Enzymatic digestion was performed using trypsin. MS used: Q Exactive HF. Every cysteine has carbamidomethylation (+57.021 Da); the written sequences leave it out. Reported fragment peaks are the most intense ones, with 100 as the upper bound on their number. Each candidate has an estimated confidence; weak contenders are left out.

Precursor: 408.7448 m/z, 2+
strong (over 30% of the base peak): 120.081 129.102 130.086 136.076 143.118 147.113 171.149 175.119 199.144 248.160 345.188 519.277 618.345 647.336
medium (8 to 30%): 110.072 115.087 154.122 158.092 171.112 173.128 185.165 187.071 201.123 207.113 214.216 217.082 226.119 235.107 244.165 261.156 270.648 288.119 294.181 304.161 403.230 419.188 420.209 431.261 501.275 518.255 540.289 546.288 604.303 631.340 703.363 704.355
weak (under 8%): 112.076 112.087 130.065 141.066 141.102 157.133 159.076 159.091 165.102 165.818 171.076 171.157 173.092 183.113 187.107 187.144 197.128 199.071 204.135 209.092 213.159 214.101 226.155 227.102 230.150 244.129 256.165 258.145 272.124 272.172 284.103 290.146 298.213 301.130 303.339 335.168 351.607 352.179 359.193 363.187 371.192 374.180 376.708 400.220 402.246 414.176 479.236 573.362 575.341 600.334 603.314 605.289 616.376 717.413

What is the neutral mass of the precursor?
815.475 Da, from (m/z − 1.00728) × 2.

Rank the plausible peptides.
VVVVGDTK
Reliability: 0.99

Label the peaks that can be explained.
ion	m/z
y1-H2O	129.102
y1-NH3	130.086
y1	147.113
a2	171.149
b2	199.144
y2-H2O	230.150
y2	248.160
internal-VVG	256.165
internal-VGD	272.124
b3	298.213
y3	363.187
internal-VVGD	371.192
y4	420.209
y5	519.277
y6-H2O	600.334
y6	618.345
y7	717.413

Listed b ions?
b2 and b3.

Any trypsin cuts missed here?
No missed cleavages.